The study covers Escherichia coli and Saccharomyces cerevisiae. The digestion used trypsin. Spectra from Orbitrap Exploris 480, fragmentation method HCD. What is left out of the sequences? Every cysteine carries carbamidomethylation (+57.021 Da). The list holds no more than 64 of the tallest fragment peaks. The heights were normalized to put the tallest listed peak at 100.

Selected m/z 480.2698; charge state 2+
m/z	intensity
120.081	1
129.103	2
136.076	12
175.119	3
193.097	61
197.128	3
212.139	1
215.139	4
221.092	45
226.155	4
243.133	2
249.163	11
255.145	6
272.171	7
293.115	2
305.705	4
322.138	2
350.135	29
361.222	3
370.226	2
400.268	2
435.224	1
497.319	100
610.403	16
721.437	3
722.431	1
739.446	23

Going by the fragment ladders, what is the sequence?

Precursor m/z 480.2698 at 2+ works out to 958.525 Da neutral mass.

Reading the y ions from the C-terminus, with water plus a proton (19.018) as the start:
y1 175.119: +156.101 = R
y2 272.171: +97.052 = P
y3 400.268: +128.097 = K
y4 497.319: +97.051 = P
y5 610.403: +113.084 = L/I
y6 739.446: +129.043 = E
From the end of the y ladder to the whole peptide (MH+): 220.09 = possibly G + Y

b ladder as read from the N-terminus, with a proton (1.007) as the base:
b2 221.092: +220.085 = possibly G + Y
b3 350.135: +129.043 = E

Partial sequence: [220.085]ELPKPR. I and L are not distinguished.

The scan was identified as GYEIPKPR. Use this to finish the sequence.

GY weighs 220.085, for the gap of 220.085.
Its calculated mass is 958.524 Da, and the precursor gives 958.525.

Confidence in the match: 0.99
Fragment matches: 175.119 is y1; 272.171 is y2; 400.268 is y3; 497.319 is y4; 249.163 is y4++; 610.403 is y5; 305.705 is y5++; 739.446 is y6; 370.226 is y6++; 221.092 is b2; 350.135 is b3; 255.145 is y2-NH3; 721.437 is y6-H2O; 361.222 is y6-H2O++; 193.097 is a2; 322.138 is a3; 215.139 is EI-CO internal; 226.155 is PK internal; 243.133 is EI internal; 293.115 is YE internal; 136.076 is imm. Y